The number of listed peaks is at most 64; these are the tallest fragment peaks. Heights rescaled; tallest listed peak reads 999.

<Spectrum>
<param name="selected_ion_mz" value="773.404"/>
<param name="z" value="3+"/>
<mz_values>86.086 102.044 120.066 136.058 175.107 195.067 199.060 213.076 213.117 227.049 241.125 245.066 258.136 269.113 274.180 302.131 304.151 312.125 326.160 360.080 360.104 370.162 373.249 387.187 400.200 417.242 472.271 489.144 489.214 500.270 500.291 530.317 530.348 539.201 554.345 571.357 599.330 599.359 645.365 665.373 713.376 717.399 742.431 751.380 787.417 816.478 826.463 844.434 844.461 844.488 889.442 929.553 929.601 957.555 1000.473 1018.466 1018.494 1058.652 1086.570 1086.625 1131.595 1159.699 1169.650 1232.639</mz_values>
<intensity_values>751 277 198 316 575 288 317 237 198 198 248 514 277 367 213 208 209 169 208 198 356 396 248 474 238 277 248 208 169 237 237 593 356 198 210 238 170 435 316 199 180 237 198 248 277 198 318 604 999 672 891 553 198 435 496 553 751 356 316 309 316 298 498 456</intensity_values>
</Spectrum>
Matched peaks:
b2-NH3: 241.125
y3: 417.242
b4: 500.291
b5: 599.359
y5: 645.365
b7: 787.417
b8-H2O: 826.463
b8: 844.461
y7: 889.442
a9: 929.553
b9: 957.555
y8-H2O: 1000.473
y8: 1018.466
b10: 1086.570
b11-H2O: 1169.650
Top hit: RTEIVTSGLETIEDEDLIER
Probability correct: 99%
PTMs: none
Monoisotopic mass: 2317.1649 Da
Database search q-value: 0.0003
Neutral mass: 2317.190 Da
Order taken from the database: R1-I4, T6-S7, T11-I12, D14-E15, D16-L17, I18-R20

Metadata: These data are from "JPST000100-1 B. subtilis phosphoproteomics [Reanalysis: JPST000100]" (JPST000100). This sample is of Bacillus subtilis origin. Experimental condition: extract: phosphopeptide enrichment. The proteins underwent trypsin digestion. Note that the instrument was TripleTOF 5600.